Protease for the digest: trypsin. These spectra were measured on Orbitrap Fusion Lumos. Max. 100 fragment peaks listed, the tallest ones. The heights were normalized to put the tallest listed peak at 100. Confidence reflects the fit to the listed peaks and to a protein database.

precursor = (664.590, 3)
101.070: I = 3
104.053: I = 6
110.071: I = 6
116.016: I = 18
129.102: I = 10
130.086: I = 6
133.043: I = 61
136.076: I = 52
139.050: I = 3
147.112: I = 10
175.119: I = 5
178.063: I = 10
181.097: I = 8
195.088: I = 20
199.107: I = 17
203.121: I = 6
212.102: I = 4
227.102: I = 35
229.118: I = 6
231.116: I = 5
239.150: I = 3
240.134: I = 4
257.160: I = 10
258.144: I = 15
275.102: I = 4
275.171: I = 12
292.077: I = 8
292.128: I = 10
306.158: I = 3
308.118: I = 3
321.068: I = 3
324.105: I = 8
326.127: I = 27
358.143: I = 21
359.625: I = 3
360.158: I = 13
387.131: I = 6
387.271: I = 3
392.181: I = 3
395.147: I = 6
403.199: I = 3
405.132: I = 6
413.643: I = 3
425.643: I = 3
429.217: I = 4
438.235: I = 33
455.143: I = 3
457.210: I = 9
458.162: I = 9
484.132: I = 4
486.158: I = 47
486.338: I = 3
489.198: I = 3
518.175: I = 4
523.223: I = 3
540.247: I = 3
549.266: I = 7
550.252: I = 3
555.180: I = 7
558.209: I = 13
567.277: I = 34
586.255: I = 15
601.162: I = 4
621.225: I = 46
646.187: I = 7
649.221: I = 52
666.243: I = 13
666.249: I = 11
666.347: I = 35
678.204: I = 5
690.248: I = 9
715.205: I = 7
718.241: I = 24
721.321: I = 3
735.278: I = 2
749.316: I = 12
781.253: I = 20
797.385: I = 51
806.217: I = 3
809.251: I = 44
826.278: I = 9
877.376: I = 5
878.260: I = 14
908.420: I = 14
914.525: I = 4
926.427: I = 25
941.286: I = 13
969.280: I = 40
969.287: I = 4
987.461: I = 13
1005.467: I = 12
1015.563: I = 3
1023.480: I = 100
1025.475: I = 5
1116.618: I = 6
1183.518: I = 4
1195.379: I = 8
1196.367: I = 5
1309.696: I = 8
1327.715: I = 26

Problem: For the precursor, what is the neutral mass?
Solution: That works out to 1990.748 Da: (m/z − 1.00728) × 3.

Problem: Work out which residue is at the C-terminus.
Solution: Residue: lysine (K).

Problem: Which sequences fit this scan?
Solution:
1. GHMC(+57.02)YC(+57.02)C(+57.02)PEMVEYQK 99%

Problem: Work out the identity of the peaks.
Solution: y8 at 1023.48 | Imm-C(cam) at 133.04 | b5 at 649.22 | Imm-Y at 136.08 | y6 at 797.39 | b4 at 486.16 | a5 at 621.23 | b6 at 809.25 | b7 at 969.28 | int PE at 227.10 | y5 at 666.35 | y4 at 567.28 | y3 at 438.24 | b3 at 326.13 | y7 at 926.43 | int PEM at 358.14 | b2 at 195.09 | a6 at 781.25 | int PE-CO at 199.11 | int PEMVE at 586.26 | y2-NH3 at 258.14 | y7-H2O at 908.42 | int EMV at 360.16 | a7 at 941.29 | y8-H2O at 1005.47 | int PEMVEY at 749.32 | y2 at 275.17 | y1 at 147.11 | int YQ at 292.13 | y1-H2O at 129.10 | y2-H2O at 257.16 | int PEMV at 457.21 | a4 at 458.16 | b9 at 1195.38 | int MC(+57.02) at 292.08 | y4-H2O at 549.27 | b6^2 at 405.13 | int C(+57.02)PE at 387.13 | int VE at 229.12 | Imm-M at 104.05 | y1-NH3 at 130.09 | Imm-H at 110.07 | int MV-CO at 203.12 | int MV at 231.12 | int C(+57.02)PEM at 518.18 | y9 at 1183.52 | int C(+57.02)YC(+57.02) at 484.13 | int MVEY at 523.22 | int EMVE at 489.20 | int C(+57.02)C(+57.02) at 321.07 | b3-H2O at 308.12 | Imm-Q at 101.07 | int VEY at 392.18 | int MC(+57.02)Y at 455.14 | y4-NH3 at 550.25

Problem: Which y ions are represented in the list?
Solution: y1, y2, y3, y4, y5, y6, y7, y8 and y9.

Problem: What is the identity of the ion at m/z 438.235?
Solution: You are looking at y3 at m/z 438.235, which corresponds to the last 3 residues (YQK), charge 1+.

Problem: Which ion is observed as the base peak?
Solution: m/z 1023.480 is identified as y8, representing the last 8 residues (PEMVEYQK), charge 1+.